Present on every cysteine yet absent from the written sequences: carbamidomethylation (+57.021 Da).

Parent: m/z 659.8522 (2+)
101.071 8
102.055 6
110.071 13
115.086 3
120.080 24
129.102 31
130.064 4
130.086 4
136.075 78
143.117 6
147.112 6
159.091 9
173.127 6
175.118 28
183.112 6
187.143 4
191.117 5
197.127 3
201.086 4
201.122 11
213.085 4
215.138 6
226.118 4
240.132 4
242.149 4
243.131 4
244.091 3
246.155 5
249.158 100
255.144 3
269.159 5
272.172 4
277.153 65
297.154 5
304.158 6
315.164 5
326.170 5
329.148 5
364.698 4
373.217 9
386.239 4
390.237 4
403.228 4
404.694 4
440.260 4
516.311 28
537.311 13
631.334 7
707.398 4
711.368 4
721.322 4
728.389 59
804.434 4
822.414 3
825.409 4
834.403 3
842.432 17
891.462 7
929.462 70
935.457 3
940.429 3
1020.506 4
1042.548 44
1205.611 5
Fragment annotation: 102.055 = imm E | 136.075 = imm Y | 173.127 = int IS-CO | 175.118 = y1 | 183.112 = int IS-H2O | 201.122 = int IS | 213.085 = int PD | 249.158 = a2 | 277.153 = b2 | 297.154 = int ISN-H2O | 304.158 = y2 | 315.164 = int ISN | 326.170 = int PDL | 364.698 = y6²⁺ | 390.237 = b3 | 403.228 = y3 | 516.311 = y4 | 631.334 = y5 | 711.368 = y6-NH3 | 728.389 = y6 | 825.409 = y7-NH3 | 842.432 = y7 | 929.462 = y8 | 1042.548 = y9 | 1205.611 = y10
Proposed sequence: LYISNPDLVER
Match confidence: very strong, 99%
Formula: C59H95N15O19
Error: -2.3 ppm
Cleavages seen: 10 of 10
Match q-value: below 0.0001

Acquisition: Species sampled: Phaeodactylum tricornutum. Conditions of this sample: material: cells. Proteins were subjected to digestion with trypsin. Spectra from Q Exactive Plus.